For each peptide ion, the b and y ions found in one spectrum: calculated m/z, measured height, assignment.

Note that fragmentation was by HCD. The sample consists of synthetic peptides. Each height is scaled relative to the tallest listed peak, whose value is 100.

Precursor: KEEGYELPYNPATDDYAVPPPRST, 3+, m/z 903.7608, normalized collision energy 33
258.145	1	b2
279.156	6	y5++
327.682	28	y6++
387.187	1	b3
460.251	9	y4
473.729	2	b8++
557.304	22	y5
607.272	2	b5
654.357	100	y6
736.315	5	b6
753.425	11	y7
824.462	8	y8
849.399	21	b7
987.526	7	y9
1102.553	3	y10
1109.515	5	b9
1217.580	6	y11
1223.558	7	b10
1318.627	4	y12

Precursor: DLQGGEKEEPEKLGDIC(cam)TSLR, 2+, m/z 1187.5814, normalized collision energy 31
175.119	18	y1
229.118	5	b2
288.203	4	y2
357.177	7	b3
375.235	9	y3
471.220	7	b5
476.283	8	y4
600.262	15	b6
636.313	18	y5
728.357	5	b7
749.397	81	y6
857.400	35	b8
864.424	10	y7
887.954	24	y15++
921.446	39	y8
952.475	5	y16++
980.986	10	y17++
986.443	66	b9
1009.497	34	y18++
1034.530	29	y9
1073.526	11	y19++
1130.068	31	y20++
1162.625	21	y10
1212.538	5	b11
1388.720	100	y12
1453.717	8	b13
1517.763	32	y13
1625.765	14	b15
1646.805	26	y14
1774.900	7	y15

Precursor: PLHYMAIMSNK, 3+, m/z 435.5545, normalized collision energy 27
147.113	9	y1
211.144	1	b2
240.118	4	y4++
256.137	12	b4++
261.156	16	y2
296.660	5	y5++
321.657	16	b5++
348.188	56	y3
357.176	17	b6++
413.718	2	b7++
479.228	100	y4
479.230	100	y8++
479.238	100	b8++
511.266	42	b4
547.760	3	y9++
592.312	36	y5
604.302	5	y10++
642.307	22	b5
663.349	42	y6
713.344	71	b6
794.390	5	y7
826.428	12	b7
957.453	5	y8
957.469	5	b8

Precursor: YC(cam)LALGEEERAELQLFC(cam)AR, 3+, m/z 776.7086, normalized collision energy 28
175.119	2	y1
324.101	36	b2
406.187	1	y3
437.185	15	b3
508.222	12	b4
553.255	4	y4
621.307	4	b5
632.335	3	y10++
666.339	4	y5
696.856	7	y11++
711.322	2	b12++
761.378	7	y12++
794.398	4	y6
825.899	8	y13++
831.893	1	b14++
854.410	79	y14++
888.435	1	b15++
907.482	3	y7
910.952	57	y15++
936.413	1	b8
946.470	76	y16++
1003.012	100	y17++
1083.028	11	y18++
1107.562	1	y9

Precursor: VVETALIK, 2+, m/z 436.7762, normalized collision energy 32
147.113	10	y1
199.144	30	b2
260.197	22	y2
328.187	1	b3
373.281	9	y3
429.234	1	b4
444.318	9	y4
545.366	23	y5
674.408	100	y6
773.477	38	y7